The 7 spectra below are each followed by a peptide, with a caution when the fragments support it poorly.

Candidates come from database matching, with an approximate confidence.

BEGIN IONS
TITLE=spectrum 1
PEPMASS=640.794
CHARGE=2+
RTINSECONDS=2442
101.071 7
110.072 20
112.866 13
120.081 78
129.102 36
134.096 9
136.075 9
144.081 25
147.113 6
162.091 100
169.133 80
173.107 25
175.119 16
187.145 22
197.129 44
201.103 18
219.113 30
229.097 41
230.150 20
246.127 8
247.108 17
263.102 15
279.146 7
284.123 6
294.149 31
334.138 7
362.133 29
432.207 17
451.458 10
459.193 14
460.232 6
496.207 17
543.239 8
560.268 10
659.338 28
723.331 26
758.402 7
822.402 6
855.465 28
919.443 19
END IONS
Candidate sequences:
- (+42.01)-FGDPVVQSDM(+15.99)K (very likely, 85%)
- another sequence or form (long shot, 15%)
Matched peaks: 147.113 (y1), 294.149 (y2), 496.207 (y4), 723.331 (y6), 822.402 (y7), 919.443 (y8), 460.232 (y8^2+), 247.108 (b2), 362.133 (b3), 459.193 (b4), 129.102 (y1-H2O), 230.150 (y2-CH4SO), 432.207 (y4-CH4SO), 560.268 (y5-CH4SO), 659.338 (y6-CH4SO), 758.402 (y7-CH4SO), 229.097 (b2-H2O), 162.091 (a1), 219.113 (a2), 334.138 (a3), 169.133 (int. PV-CO), 197.129 (int. PV), 101.071 (Q immonium), 120.081 (F immonium)

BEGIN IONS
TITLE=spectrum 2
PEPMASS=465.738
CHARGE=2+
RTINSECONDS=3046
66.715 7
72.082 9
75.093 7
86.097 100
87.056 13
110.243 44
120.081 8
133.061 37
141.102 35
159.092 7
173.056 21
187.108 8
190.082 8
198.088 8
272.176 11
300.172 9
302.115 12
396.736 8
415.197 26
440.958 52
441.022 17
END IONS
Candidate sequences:
- LWDVLNGN (very likely, 95%)
Matched peaks: 133.061 (y1), 190.082 (y2), 300.172 (b2), 415.197 (b3), 173.056 (y2-NH3), 272.176 (a2), 302.115 (int. WD), 72.082 (V immonium), 86.097 (L/I immonium), 87.056 (N immonium), 159.092 (W immonium)

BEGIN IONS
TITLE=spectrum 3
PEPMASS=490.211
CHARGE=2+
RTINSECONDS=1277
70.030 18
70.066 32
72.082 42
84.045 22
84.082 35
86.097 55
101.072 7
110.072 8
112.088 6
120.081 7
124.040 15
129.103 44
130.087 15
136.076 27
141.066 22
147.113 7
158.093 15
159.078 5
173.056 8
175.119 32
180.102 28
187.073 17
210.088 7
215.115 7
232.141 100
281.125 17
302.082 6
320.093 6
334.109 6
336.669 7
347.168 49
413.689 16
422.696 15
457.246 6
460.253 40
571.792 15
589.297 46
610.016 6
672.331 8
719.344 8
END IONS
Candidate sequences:
- M(+15.99)DGAELDGR (near certain, 99%)
Matched peaks: 175.119 (y1), 232.141 (y2), 347.168 (y3), 460.253 (y4), 589.297 (y5), 320.093 (b3), 158.093 (y1-NH3), 215.115 (y2-NH3), 302.082 (b3-H2O), 173.056 (int. DG), 84.045 (E-H2O immonium), 86.097 (L/I immonium), 112.088 (R-NH3 immonium)

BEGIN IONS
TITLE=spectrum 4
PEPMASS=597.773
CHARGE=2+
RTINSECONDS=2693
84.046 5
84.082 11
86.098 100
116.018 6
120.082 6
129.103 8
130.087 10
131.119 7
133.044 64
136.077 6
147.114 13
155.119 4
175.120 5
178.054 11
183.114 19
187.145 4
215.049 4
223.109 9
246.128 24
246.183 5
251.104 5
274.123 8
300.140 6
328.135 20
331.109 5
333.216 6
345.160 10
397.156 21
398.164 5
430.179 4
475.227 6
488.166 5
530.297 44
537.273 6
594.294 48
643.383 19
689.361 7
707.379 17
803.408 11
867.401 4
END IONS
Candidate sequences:
- C(+39.99)ALC(+57.02)IGGM(+15.99)SVK (likely, 75%)
- another sequence or form (long shot, 25%)
Matched peaks: 147.114 (y1), 246.183 (y2), 333.216 (y3), 537.273 (y5), 594.294 (y6), 707.379 (y7), 215.049 (b2), 328.135 (b3), 488.166 (b4), 129.103 (y1-H2O), 130.087 (y1-NH3), 530.297 (y6-CH4SO), 643.383 (y7-CH4SO), 803.408 (y8-CH4SO), 116.018 (a1), 300.140 (a3), 246.128 (int. LC(+57.02)-CO), 274.123 (int. LC(+57.02)), 345.160 (int. ALC(+57.02)), 84.082 (K-NH3 immonium), 86.098 (L/I immonium), 133.044 (C(cam) immonium)

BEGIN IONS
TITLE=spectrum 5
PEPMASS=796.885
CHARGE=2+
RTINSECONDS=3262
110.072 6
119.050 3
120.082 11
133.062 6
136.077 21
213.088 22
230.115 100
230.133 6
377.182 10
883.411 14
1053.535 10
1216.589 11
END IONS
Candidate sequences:
- HSDELTSLLGYFPN (very likely, 90%)
Matched peaks: 133.062 (y1), 230.115 (y2), 377.182 (y3), 883.411 (b8), 1053.535 (b10), 1216.589 (b11), 213.088 (y2-NH3), 110.072 (H immonium), 120.082 (F immonium), 136.077 (Y immonium)

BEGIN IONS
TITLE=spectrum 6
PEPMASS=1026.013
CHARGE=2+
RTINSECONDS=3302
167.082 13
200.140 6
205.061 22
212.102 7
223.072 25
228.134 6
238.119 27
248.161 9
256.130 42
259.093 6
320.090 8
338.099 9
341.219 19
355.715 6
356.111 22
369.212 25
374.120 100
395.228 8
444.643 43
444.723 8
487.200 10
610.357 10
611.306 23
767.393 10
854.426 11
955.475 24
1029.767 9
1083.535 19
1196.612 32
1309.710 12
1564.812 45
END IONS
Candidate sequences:
- (+42.01)-ESDLPSAILQTSGVSEFTK (very likely, 85%)
- another sequence or form (long shot, 15%)
Matched peaks: 248.161 (y2), 395.228 (y3), 611.306 (y5), 767.393 (y7), 854.426 (y8), 955.475 (y9), 1083.535 (y10), 1196.612 (y11), 1309.710 (y12), 1564.812 (y15), 259.093 (b2), 374.120 (b3), 487.200 (b4), 356.111 (b3-H2O), 238.119 (int. PSA-H2O), 256.130 (int. PSA), 369.212 (int. LPSA), 610.357 (int. PSAILQ)

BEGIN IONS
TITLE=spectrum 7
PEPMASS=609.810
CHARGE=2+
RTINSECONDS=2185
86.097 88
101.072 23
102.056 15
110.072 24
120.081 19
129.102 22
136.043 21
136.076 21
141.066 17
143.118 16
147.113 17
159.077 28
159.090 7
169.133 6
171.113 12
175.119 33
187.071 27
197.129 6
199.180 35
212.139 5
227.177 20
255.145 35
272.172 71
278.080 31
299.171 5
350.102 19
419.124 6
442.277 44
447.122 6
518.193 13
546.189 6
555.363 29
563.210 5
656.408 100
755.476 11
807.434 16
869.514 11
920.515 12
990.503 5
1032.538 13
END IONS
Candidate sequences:
- GEM(+31.99)NVTLGIPR (very likely, 90%)
Matched peaks: 175.119 (y1), 272.172 (y2), 442.277 (y4), 555.363 (y5), 656.408 (y6), 755.476 (y7), 869.514 (y8), 1032.538 (y9), 187.071 (b2), 350.102 (b3), 563.210 (b5), 255.145 (y2-NH3), 447.122 (b4-NH3), 546.189 (b5-NH3), 159.077 (a2), 143.118 (int. LG-CO), 171.113 (int. LG), 278.080 (int. M(+31.99)N), 86.097 (L/I immonium), 102.056 (E immonium)

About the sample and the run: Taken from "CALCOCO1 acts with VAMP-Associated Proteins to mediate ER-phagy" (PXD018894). The sample was prepared from Homo sapiens. The sample: strain: Flp-In T-REx HEK293; material: cell lysate; genotype: stable expression of EGFP-CALCOCO1; treatment: bait: EGFP-CALCOCO1; extract: GFP immunoprecipitate. Protease for the digest: trypsin. Instrument used: Q Exactive. Fragmentation used: HCD.